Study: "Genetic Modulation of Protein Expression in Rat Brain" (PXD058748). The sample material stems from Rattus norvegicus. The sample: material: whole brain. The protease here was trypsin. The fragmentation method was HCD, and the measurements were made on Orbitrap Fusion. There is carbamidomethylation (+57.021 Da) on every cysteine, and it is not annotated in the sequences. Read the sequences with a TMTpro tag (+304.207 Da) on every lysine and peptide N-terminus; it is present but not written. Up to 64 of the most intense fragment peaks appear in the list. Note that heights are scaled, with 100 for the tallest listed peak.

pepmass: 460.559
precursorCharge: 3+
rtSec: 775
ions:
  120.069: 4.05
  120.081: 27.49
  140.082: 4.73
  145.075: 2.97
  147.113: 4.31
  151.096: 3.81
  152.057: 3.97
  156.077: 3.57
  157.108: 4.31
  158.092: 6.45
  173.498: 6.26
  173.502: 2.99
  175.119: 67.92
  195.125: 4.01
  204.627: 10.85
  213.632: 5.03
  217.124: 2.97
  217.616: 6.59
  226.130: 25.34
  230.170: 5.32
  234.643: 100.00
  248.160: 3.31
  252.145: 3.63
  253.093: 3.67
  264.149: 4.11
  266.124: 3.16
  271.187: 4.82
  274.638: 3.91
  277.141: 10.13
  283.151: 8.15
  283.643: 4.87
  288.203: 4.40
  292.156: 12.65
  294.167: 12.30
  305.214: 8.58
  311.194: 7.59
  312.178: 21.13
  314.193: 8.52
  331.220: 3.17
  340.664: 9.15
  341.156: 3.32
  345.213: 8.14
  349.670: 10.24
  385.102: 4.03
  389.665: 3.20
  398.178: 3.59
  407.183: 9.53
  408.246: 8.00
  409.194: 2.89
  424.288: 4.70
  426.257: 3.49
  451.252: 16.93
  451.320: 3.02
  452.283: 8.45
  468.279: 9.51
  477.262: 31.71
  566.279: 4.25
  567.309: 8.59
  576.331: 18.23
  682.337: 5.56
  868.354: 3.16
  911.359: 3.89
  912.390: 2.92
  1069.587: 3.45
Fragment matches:
y1	175.119
y2	331.220
y3	468.279
y3^2	234.643
y4^2	292.156
y5^2	349.670
y6^2	407.183
b1	452.283
b2	567.309
b3	682.337
b5	912.390
y1-18	157.108
y1-17	158.092
y2-17	314.193
y3-17	451.252
y3-17^2	226.130
y4-17	566.279
y4-18^2	283.151
y4-17^2	283.643
y5-18^2	340.664
y5-17^2	341.156
y6-18^2	398.178
y7-17	911.359
a1	424.288
DH internal	253.093
HR internal	294.167
DHR internal	409.194
immonium F	120.081
whole tag	305.214
Candidate peptides:
1. FDDDDHRR, very high, 99%
Modifications: only the fixed ones; Molecular formula: C51[13C]7H87N17[15N]2O20; Explained intensity: 64%; Measured neutral mass: 1378.655 Da; Residues whose order the peaks leave open: none